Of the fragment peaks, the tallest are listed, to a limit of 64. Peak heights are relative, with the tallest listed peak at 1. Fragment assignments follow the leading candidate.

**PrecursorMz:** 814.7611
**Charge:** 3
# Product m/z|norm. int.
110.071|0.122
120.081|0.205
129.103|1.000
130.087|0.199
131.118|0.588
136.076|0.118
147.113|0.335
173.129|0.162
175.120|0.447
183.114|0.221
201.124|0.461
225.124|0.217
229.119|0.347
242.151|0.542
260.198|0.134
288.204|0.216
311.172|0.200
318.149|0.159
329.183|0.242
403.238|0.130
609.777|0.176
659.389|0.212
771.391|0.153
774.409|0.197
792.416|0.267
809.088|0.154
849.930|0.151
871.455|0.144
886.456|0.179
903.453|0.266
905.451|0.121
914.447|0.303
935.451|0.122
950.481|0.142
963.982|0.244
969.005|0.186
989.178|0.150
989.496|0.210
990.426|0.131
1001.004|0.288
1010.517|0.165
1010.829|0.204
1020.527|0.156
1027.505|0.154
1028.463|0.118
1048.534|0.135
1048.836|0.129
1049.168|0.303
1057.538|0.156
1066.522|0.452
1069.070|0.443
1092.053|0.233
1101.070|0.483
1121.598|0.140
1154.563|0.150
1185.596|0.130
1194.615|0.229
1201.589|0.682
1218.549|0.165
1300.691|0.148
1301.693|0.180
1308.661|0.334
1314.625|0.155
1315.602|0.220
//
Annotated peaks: 175.12 is y1 | 288.20 is y2 | 935.45 is y7 | 1048.53 is y8 | 1185.60 is y9 | 950.48 is y15(2+) | 1001.00 is y16(2+) | 1057.54 is y17(2+) | 1101.07 is y18(2+) | 242.15 is b2 | 329.18 is b3 | 771.39 is y6-NH3 | 871.46 is y7-CH4SO | 1121.60 is y9-CH4SO | 969.01 is y16-CH4SO(2+) | 1069.07 is y18-CH4SO(2+) | 1092.05 is y18-H2O(2+) | 225.12 is b2-NH3 | 311.17 is b3-H2O | 809.09 is parent-NH3(3+) | 110.07 is Imm-H
Call: LQSLTENLTKEHLM[Oxidation]LEEELR
Est. probability: 0.99
Formula: C104H176N28O37S
Calculated mass: 2441.2472 Da
Explained intensity: 32%
Protein match: Desmoplakin (DSP, P15924)
Taxon: Homo sapiens

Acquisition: The analysed material came from Homo sapiens. Recorded for this sample: material: integrin adhesion complexes from keratinocytes; time: 72 h culture; extract: DTBP-crosslinked integrin adhesion complex isolation, in-gel trypsin digestion. Proteolysis: trypsin. MS used: Q Exactive HF.